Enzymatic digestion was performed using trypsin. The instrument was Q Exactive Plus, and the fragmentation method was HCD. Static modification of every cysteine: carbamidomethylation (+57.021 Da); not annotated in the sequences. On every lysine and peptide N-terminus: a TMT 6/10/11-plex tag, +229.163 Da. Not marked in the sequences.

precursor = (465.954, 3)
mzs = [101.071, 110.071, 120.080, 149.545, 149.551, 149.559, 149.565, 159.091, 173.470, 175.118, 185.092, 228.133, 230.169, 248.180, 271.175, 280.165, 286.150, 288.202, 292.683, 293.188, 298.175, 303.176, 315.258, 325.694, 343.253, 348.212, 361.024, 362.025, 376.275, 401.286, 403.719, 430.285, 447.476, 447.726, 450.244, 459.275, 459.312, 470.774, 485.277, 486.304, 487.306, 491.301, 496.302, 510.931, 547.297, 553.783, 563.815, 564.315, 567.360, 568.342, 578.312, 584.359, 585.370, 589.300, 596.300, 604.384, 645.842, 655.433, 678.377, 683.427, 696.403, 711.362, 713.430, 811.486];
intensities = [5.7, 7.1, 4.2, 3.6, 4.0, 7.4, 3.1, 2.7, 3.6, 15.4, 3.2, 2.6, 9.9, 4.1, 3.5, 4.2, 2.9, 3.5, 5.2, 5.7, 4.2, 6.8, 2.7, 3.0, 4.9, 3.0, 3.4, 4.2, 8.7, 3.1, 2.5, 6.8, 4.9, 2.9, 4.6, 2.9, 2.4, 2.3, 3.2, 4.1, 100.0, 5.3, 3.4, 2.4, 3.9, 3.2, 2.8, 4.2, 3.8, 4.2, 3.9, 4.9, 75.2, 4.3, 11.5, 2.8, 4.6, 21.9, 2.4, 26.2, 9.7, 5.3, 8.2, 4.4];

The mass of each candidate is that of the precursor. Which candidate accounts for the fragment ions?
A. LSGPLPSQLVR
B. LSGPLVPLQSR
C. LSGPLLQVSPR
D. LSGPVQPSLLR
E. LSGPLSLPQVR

Select D (LSGPVQPSLLR). Matched b and y ions per candidate: 5 for A, 5 for B, 5 for C, 12 for D and 5 for E.

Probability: 99%
Matched peaks: 487.306 is b3; 585.370 is y5; 683.427 is b5; 655.433 is a5; 175.118 is y1; 230.169 is whole tag; 696.403 is y6-NH3; 713.430 is y6; 430.285 is b2; 293.188 is y5²⁺; 101.071 is imm. Q; 343.253 is b1; 584.359 is b4; 811.486 is b6; 280.165 is internal PSL-H2O; 568.342 is y5-NH3; 298.175 is internal PSL; 567.360 is y5-H2O; 288.202 is y2; 271.175 is y2-NH3; 185.092 is internal PS; 401.286 is y3; 348.212 is y6-H2O²⁺; 315.258 is a1; 228.133 is internal VQ; 459.312 is a3